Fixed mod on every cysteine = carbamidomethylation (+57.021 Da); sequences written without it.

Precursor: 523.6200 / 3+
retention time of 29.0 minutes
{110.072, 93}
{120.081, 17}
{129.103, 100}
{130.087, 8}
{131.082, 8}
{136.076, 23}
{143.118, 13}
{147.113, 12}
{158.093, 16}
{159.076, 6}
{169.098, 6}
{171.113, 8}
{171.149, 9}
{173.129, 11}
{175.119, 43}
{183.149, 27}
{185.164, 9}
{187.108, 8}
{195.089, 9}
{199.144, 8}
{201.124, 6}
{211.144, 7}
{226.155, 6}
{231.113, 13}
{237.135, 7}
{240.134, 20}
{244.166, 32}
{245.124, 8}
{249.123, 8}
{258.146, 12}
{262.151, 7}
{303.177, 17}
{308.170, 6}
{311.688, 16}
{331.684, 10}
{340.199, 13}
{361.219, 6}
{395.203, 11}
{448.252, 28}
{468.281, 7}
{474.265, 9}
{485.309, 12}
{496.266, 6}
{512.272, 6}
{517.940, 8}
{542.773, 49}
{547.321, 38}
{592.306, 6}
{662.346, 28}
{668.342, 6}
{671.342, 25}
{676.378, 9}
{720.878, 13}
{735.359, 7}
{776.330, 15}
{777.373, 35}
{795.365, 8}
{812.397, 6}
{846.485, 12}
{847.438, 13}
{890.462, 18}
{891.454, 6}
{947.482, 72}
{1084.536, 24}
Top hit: KVSAVHGLDDVSVSR (confidence 0.99)
Modified residues: none | Intensity explained: 64% | Bond coverage: 13 of 14 | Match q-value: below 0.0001 | Observed mass: 1567.838 Da | Order not shown by the fragments: S3-A4
Peak annotations:
mz,ion
175.119,y1
262.151,y2
361.219,y3
448.252,y4
547.321,y5
662.346,y6
777.373,y7
890.462,y8
947.482,y9
1084.536,y10
542.773,y10^2
592.306,y11^2
671.342,y13^2
720.878,y14^2
485.309,b5
311.688,b6^2
340.199,b7^2
158.093,y1-17
245.124,y2-17
211.144,b2-17
468.281,b5-17
303.177,b6-17^2
331.684,b7-17^2
517.940,precursor-17^3
131.082,int SA-28
143.118,int AV-28
159.076,int SA
169.098,int VS-18
171.113,int AV
187.108,int VS
195.089,int HG
237.135,int VH
240.134,int VSA-18
258.146,int VSA
308.170,int AVH
395.203,int SAVH
110.072,imm(H)

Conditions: Material from Streptomyces peucetius subsp. caesius was analysed. The protein sample was treated with trypsin for digestion. Acquisition: HCD on Q Exactive HF.